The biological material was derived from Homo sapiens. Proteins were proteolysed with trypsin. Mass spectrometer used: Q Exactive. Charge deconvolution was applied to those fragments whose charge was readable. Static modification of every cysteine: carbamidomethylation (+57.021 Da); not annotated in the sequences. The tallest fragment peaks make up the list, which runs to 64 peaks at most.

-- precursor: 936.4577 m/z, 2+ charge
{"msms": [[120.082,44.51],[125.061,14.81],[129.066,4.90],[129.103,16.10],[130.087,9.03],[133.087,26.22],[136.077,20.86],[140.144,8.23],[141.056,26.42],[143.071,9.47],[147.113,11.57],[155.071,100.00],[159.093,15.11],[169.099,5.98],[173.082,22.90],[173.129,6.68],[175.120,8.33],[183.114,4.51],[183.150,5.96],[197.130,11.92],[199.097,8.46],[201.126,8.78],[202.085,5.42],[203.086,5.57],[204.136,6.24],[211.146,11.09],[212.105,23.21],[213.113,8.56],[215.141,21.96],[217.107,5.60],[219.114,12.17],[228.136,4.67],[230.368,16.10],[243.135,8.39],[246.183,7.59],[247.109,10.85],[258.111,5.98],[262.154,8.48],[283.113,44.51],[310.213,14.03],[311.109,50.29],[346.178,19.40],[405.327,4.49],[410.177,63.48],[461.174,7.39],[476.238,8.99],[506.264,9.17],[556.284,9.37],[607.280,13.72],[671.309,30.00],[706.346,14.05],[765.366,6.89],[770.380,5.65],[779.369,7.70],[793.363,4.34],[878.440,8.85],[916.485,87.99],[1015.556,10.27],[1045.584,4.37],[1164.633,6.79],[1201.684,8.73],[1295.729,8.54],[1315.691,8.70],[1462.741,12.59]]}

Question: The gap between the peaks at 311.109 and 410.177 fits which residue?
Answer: Spacing 99.068 -> valine (V), residue mass 99.068.

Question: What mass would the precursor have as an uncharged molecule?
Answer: By the relation M = (m/z − 1.00728) × 2, M is 1870.901 Da.

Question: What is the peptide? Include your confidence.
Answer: M(+15.99)YVFGGWVPLVMDDVK, probability 0.99

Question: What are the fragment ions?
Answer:
mz,ion
120.082,F immonium
129.103,y1-H2O
130.087,y1-NH3
136.077,Y immonium
147.113,y1
159.093,W immonium
183.150,PL-CO internal
197.130,VP internal
211.146,PL internal
246.183,y2
247.109,b2-CH4SO
283.113,a2
310.213,VPL internal
311.109,b2
346.178,b3-CH4SO
410.177,b3
461.174,VMDD internal
476.238,y4
556.284,PLVMD internal
607.280,y5
671.309,PLVMDD internal
706.346,y6
916.485,y8
1015.556,y9
1315.691,y12
1462.741,y13